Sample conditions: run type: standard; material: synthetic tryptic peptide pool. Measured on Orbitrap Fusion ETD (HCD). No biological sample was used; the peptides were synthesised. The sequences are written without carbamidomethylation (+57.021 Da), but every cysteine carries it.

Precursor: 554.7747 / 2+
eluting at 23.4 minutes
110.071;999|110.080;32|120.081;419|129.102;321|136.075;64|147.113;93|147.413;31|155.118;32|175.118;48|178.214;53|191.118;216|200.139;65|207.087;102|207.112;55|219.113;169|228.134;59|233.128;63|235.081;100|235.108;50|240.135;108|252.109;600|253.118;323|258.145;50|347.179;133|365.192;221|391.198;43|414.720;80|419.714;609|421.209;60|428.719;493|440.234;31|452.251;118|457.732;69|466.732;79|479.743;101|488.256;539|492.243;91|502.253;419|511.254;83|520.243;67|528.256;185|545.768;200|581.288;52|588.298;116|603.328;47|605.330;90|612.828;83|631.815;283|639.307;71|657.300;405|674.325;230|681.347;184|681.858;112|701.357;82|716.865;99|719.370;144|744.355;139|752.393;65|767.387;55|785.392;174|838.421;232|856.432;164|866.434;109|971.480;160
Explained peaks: 253.118 -> y2 | 452.251 -> y4 | 581.288 -> y5 | 744.355 -> y6 | 971.480 -> y8 | 252.109 -> b2 | 365.192 -> b3 | 528.256 -> b4 | 657.300 -> b5 | 785.392 -> b6 | 856.432 -> b7 | 428.719 -> b7^2 | 502.253 -> b8^2 | 235.108 -> y2-H2O | 235.081 -> b2-NH3 | 347.179 -> b3-H2O | 767.387 -> b6-H2O | 838.421 -> b7-H2O | 419.714 -> b7-H2O^2 | 545.768 -> parent-H2O^2 | 191.118 -> AF-CO internal | 200.139 -> KA internal | 219.113 -> AF internal | 228.134 -> NI internal | 240.135 -> EK-H2O internal | 258.145 -> EK internal | 391.198 -> NIY internal | 421.209 -> YEK internal | 492.243 -> YEKA internal | 520.243 -> NIYE internal | 110.071 -> imm(H) | 120.081 -> imm(F) | 136.075 -> imm(Y)
Candidates, best first:
1. HNIYEKAFS | 99%
Monoisotopic mass: 1107.5349 Da
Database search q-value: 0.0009
Measured neutral mass: 1107.535 Da
Cleavage: one end was not made by the enzyme
Order not shown by the fragments: none